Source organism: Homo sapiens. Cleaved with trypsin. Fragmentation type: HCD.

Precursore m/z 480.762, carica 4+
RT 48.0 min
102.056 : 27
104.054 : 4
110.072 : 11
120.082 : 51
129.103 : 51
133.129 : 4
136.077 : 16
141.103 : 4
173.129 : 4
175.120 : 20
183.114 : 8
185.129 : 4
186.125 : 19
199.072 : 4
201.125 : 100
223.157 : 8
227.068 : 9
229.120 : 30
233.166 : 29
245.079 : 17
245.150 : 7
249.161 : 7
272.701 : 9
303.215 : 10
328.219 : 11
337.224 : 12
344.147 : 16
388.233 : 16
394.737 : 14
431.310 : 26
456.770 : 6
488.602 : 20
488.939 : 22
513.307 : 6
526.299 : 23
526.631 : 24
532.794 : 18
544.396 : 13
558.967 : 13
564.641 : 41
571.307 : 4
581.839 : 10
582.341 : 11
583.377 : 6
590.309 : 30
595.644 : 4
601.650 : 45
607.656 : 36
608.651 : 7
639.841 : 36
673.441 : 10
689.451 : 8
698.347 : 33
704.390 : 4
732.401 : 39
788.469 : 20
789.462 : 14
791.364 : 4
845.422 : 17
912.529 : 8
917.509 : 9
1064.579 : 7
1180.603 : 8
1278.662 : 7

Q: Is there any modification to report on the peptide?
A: No modification to report.

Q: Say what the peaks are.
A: 175.12 [y1 +R] | 303.22 [y2 +K] | 431.31 [y3 +K] | 544.40 [y4 +I] | 272.70 [y4^2] | 673.44 [y5 +E] | 337.22 [y5^2] | 788.47 [y6 +D] | 394.74 [y6^2] | 917.51 [y7 +E] | 1064.58 [y8 +F] | 532.79 [y8^2] | 590.31 [y9^2 +D] | 639.84 [y10^2 +V] | 732.40 [y12^2 +GK] | 488.60 [y12^3] | 526.30 [y13^3 +L] | 564.64 [y14^3 +D] | 607.66 [y15^3 +E] | 229.12 [b2 +VE] | 344.15 [b3 +D] | 328.22 [y5-H2O^2] | 201.13 [a2] | 186.13 [internal GK] | 227.07 [internal ED-H2O] | 245.08 [internal ED] | 102.06 [imm. E] | 120.08 [imm. F] | 488.94 [y12^3 iso1] | 526.63 [y13^3 iso1]

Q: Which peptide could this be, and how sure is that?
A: VEDLGKVDFEDEIKKR 99%